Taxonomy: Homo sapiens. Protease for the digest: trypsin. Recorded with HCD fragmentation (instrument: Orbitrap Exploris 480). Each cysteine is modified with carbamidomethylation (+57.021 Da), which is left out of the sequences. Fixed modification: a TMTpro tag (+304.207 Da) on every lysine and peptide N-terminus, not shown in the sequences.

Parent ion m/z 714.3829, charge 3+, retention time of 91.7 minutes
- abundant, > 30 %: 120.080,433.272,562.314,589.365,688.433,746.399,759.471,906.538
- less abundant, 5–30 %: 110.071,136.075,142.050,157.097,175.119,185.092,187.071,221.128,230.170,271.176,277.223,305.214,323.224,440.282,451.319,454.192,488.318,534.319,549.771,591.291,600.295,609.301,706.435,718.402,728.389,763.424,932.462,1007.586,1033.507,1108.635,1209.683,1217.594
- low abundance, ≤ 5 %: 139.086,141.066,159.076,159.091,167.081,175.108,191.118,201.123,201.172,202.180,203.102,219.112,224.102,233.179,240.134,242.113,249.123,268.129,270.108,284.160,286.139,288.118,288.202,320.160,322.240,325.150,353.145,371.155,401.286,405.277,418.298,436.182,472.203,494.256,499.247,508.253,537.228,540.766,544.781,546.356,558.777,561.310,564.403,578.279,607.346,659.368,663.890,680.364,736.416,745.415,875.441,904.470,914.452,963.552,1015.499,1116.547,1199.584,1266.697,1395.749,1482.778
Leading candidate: QEPSQ[Deamidated]GTTTFAVTSILR (high, 99%)
Chemical formula: C87[13C]7H154N22[15N]2O32
Calculated mass: 2140.1337 Da
Explained intensity: 75%
Bonds covered: 16 of 16
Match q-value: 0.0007
Protein match: Immunoglobulin heavy constant alpha 1 (IGHA1, P01876)
Observed mass: 2140.127 Da
Labelled peaks:
175.119 y(1)
288.202 y(2)
401.286 y(3)
488.318 y(4)
589.365 y(5)
688.433 y(6)
759.471 y(7)
906.538 y(8)
1007.586 y(9)
1108.635 y(10)
1209.683 y(11)
1266.697 y(12)
1395.749 y(13)
1482.778 y(14)
433.272 b(1)
562.314 b(2)
659.368 b(3)
746.399 b(4)
875.441 b(5)
932.462 b(6)
1033.507 b(7)
271.176 y(2)-17
728.389 b(4)-18
914.452 b(6)-18
1015.499 b(7)-18
1116.547 b(8)-18
1217.594 b(9)-18
405.277 a(1)
534.319 a(2)
718.402 a(4)
904.470 a(6)
141.066 int GT-18
157.097 int PS-28
159.076 int GT
167.081 int PS-18
175.108 int TT-28
185.092 int PS
187.071 int Q[Deamidated]G
191.118 int FA-28
201.123 int VT
203.102 int TT
219.112 int FA
221.128 int TF-28
249.123 int TF
270.108 int Q[Deamidated]GT-18
288.118 int Q[Deamidated]GT
320.160 int TFA
371.155 int PSQ[Deamidated]G
472.203 int PSQ[Deamidated]GT
120.080 immonium F
305.214 cleaved tag